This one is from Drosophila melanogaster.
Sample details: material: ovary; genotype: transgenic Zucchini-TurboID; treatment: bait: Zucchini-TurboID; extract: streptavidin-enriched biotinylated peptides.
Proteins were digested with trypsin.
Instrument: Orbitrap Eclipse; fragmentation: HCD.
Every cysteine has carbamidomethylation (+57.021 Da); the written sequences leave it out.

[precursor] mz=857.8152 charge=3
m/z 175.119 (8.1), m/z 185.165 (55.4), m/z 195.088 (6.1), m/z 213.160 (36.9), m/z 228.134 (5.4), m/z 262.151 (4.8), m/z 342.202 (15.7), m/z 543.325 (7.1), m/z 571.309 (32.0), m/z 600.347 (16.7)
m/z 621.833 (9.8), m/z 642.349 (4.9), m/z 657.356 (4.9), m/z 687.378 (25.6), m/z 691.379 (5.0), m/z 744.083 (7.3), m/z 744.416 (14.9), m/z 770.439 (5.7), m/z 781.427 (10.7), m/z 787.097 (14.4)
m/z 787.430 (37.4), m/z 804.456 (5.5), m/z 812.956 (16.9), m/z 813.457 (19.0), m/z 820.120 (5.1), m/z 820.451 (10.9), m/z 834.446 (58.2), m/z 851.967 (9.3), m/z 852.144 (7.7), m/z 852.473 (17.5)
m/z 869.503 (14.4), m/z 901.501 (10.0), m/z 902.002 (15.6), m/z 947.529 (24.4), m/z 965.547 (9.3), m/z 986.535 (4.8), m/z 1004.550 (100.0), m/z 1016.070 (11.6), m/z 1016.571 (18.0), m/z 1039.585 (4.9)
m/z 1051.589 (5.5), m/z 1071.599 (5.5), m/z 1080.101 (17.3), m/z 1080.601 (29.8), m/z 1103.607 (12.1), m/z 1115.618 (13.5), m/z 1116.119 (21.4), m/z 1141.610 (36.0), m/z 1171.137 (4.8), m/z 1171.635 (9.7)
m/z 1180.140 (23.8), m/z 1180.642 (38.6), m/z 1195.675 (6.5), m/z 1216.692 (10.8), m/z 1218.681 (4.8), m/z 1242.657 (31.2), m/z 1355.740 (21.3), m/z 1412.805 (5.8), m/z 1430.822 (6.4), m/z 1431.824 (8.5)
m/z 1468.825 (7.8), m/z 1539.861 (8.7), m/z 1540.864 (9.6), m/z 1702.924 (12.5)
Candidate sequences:
1. LVEAGATKVYAILTHGIFSGPAISR - firm, 99%
Elemental formula: C118H191N31O33 | Precursor mass error: +0.7 ppm | Share of listed intensity explained: 94% | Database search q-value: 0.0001 | Measured neutral mass: 2570.424 Da
Ions assigned: {"y_1": 175.119, "a_2": 185.165, "HG internal": 195.088, "b_2": 213.160, "y_2": 262.151, "b_3": 342.202, "y_5": 543.325, "y_11^2+": 571.309, "y_6": 600.347, "y_12^2+": 621.833, "b_7": 642.349, "y_7": 687.378, "y_22^3+": 744.083, "y_22^3+ iso1": 744.416, "b_8": 770.439, "y_23^3+": 787.097, "y_23^3+ iso1": 787.430, "b_16^2+": 812.956, "b_16^2+ iso1": 813.457, "y_24^3+": 820.120, "y_24^3+ iso1": 820.451, "y_8": 834.446, "y_16^2+": 851.967, "prec-17^3+": 852.144, "prec-17^3+ iso1": 852.473, "b_9": 869.503, "y_17^2+": 901.501, "y_17^2+ iso1": 902.002, "y_9": 947.529, "y_18^2+": 965.547, "y_10": 1004.550, "y_19^2+": 1016.070, "y_19^2+ iso1": 1016.571, "y_20^2+": 1051.589, "y_21^2+": 1080.101, "y_21^2+ iso1": 1080.601, "b_11": 1103.607, "y_22^2+": 1115.618, "y_22^2+ iso1": 1116.119, "y_11": 1141.610, "y_23-18^2+": 1171.137, "y_23-17^2+": 1171.635, "y_23^2+": 1180.140, "y_23^2+ iso1": 1180.642, "b_12": 1216.692, "y_12": 1242.657, "y_13": 1355.740, "b_14-18": 1412.805, "b_14": 1430.822, "b_14 iso1": 1431.824, "y_14": 1468.825, "y_15": 1539.861, "y_15 iso1": 1540.864, "y_16": 1702.924}